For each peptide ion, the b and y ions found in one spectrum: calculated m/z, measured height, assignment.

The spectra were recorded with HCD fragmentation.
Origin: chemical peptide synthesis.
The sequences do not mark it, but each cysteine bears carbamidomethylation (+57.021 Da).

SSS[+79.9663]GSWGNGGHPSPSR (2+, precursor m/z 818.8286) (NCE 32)
```
[175.12, 70] <y1>
[359.20, 220] <y3>
[446.24, 120] <y4>
[454.72, 30] <y9++>
[483.23, 50] <y10++>
[543.29, 999] <y5>
[576.27, 180] <y11++>
[619.79, 50] <y12++>
[648.30, 410] <y13++>
[680.35, 110] <y6>
[731.80, 60] <y14++>
[737.37, 60] <y7>
[794.39, 210] <y8>
[908.43, 130] <y9>
[965.45, 440] <y10>
[1094.37, 100] <b11>
[1151.53, 160] <y11>
[1238.57, 40] <y12>
[1295.59, 110] <y13>
```

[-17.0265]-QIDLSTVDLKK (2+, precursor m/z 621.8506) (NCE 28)
```
[147.11, 140] <y1>
[225.12, 80] <b2>
[275.21, 160] <y2>
[340.15, 290] <b3>
[388.29, 180] <y3>
[395.74, 40] <y7++>
[452.28, 290] <y8++>
[453.23, 300] <b4>
[503.32, 260] <y4>
[509.79, 230] <y9++>
[540.27, 200] <b5>
[602.39, 190] <y5>
[641.31, 10] <b6>
[703.43, 470] <y6>
[740.38, 10] <b7>
[790.47, 999] <y7>
[855.41, 10] <b8>
[903.55, 90] <y8>
[1018.58, 60] <y9>
```

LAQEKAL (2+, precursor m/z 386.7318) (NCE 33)
```
[132.10, 279] <y1>
[185.13, 687] <b2>
[203.14, 118] <y2>
[285.67, 236] <b5++>
[294.67, 64] <y5++>
[313.19, 64] <b3>
[330.19, 86] <y6++>
[331.23, 999] <y3>
[460.28, 505] <y4>
[570.32, 644] <b5>
[588.34, 322] <y5>
[641.36, 161] <b6>
[659.37, 677] <y6>
```

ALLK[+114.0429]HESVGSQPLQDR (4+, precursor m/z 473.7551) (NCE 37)
```
[175.12, 539] <y1>
[185.13, 270] <b2>
[290.15, 120] <y2>
[314.67, 230] <y5++>
[418.20, 939] <y3>
[525.29, 50] <b9++>
[531.29, 529] <y4>
[628.34, 999] <y5>
[806.45, 60] <b6>
[893.48, 70] <b7>
[992.55, 70] <b8>
```

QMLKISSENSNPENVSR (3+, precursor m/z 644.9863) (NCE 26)
```
[175.12, 20] <y1>
[260.11, 40] <b2>
[262.15, 40] <y2>
[351.18, 490] <y6++>
[361.22, 20] <y3>
[373.19, 20] <b3>
[408.20, 60] <y7++>
[475.26, 90] <y4>
[516.26, 20] <b9++>
[559.78, 50] <b10++>
[604.30, 80] <y5>
[616.80, 50] <b11++>
[665.33, 20] <b12++>
[701.36, 999] <y6>
[780.88, 20] <y14++>
[815.40, 110] <y7>
[837.43, 60] <y15++>
[902.43, 70] <y8>
[917.48, 30] <b8>
[1016.48, 30] <y9>
[1031.52, 20] <b9>
[1118.55, 30] <b10>
[1232.59, 40] <b11>
```

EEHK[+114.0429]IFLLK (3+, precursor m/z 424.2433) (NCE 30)
```
[147.11, 999] <y1>
[259.09, 40] <b2>
[260.20, 719] <y2>
[260.68, 80] <y4++>
[317.22, 30] <y5++>
[373.28, 519] <y3>
[396.15, 100] <b3>
[506.82, 60] <y7++>
[520.35, 889] <y4>
[633.43, 250] <y5>
[638.29, 50] <b4>
[751.37, 50] <b5>
[1011.53, 30] <b7>
```

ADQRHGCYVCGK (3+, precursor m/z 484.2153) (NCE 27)
```
[147.11, 203] <y1>
[187.07, 68] <b2>
[204.13, 152] <y2>
[304.65, 169] <b5++>
[333.16, 68] <b6++>
[364.16, 203] <y3>
[413.17, 220] <b7++>
[463.23, 203] <y4>
[471.23, 51] <b4>
[490.71, 68] <y8++>
[494.71, 254] <b8++>
[544.24, 169] <b9++>
[568.76, 186] <y9++>
[608.29, 51] <b5>
[624.26, 322] <b10++>
[626.30, 288] <y5>
[632.79, 711] <y10++>
[690.30, 999] <y11++>
[786.33, 68] <y6>
[843.35, 203] <y7>
```

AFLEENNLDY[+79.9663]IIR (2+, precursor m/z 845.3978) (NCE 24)
```
[175.12, 260] <y1>
[219.11, 609] <b2>
[288.20, 200] <y2>
[332.20, 400] <b3>
[401.29, 170] <y3>
[461.24, 300] <b4>
[550.76, 20] <y8++>
[590.28, 180] <b5>
[615.28, 90] <y9++>
[644.32, 230] <y4>
[679.80, 220] <y10++>
[704.33, 100] <b6>
[736.35, 999] <y11++>
[759.34, 649] <y5>
[809.88, 150] <y12++>
[818.37, 130] <b7>
[872.43, 450] <y6>
[931.45, 120] <b8>
[986.47, 470] <y7>
[1046.48, 30] <b9>
[1100.51, 829] <y8>
[1229.56, 549] <y9>
[1289.51, 40] <b10>
[1358.60, 480] <y10>
[1402.59, 40] <b11>
[1471.68, 180] <y11>
[1515.68, 30] <b12>
```

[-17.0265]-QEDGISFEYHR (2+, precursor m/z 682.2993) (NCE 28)
```
[175.12, 160] <y1>
[241.08, 160] <b2>
[312.18, 170] <y2>
[356.11, 130] <b3>
[376.18, 20] <y5++>
[413.13, 599] <b4>
[419.70, 160] <y6++>
[475.24, 250] <y3>
[476.24, 90] <y7++>
[504.75, 150] <y8++>
[526.21, 150] <b5>
[562.26, 70] <y9++>
[595.24, 110] <b10++>
[604.28, 250] <y4>
[613.25, 120] <b6>
[751.35, 290] <y5>
[838.38, 999] <y6>
[889.36, 10] <b8>
[951.47, 30] <y7>
[1008.49, 20] <y8>
[1189.48, 10] <b10>
```